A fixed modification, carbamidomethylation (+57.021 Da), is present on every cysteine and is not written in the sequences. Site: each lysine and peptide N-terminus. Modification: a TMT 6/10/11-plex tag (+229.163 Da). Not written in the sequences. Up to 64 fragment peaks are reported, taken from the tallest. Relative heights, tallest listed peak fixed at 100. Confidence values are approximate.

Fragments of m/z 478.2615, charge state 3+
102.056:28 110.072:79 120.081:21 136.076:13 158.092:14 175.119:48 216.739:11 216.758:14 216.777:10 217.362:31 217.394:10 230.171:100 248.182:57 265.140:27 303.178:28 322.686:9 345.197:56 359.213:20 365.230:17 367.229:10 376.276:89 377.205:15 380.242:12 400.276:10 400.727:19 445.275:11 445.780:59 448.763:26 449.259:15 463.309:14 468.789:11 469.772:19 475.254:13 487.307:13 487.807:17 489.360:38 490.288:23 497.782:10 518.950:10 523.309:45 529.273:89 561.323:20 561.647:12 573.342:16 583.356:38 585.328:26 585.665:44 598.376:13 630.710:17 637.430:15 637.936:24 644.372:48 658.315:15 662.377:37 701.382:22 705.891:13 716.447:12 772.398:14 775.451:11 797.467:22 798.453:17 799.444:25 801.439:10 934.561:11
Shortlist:
1. M(+15.99)LATLEPEQR | very high, 99%
Mods: oxidation on M1
Theoretical neutral mass: 1431.7595 Da
Mass error: +2.2 ppm
Bond coverage: 8 of 9
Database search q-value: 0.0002
Measured neutral mass: 1431.763 Da
Order not fixed by the main ion series: P7-E8
What each peak is:
mz,ion
102.06,Imm-E
158.09,y1-NH3
175.12,y1
230.17,whole tag
265.14,y4++
303.18,y2
377.21,b1
490.29,b2
529.27,y4
561.32,b3
598.38,b4-CH4SO
644.37,b4-H2O
658.32,y5
662.38,b4
775.45,b5

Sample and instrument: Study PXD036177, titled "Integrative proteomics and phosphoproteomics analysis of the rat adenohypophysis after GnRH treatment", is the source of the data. Source organism: Rattus norvegicus. Sample conditions: material: adenohypophysis; multiplexed conditions: negative control and GnRH (gonadorelin) treated. enzyme=trypsin. Mass spectrometer Q Exactive HF, fragmentation HCD.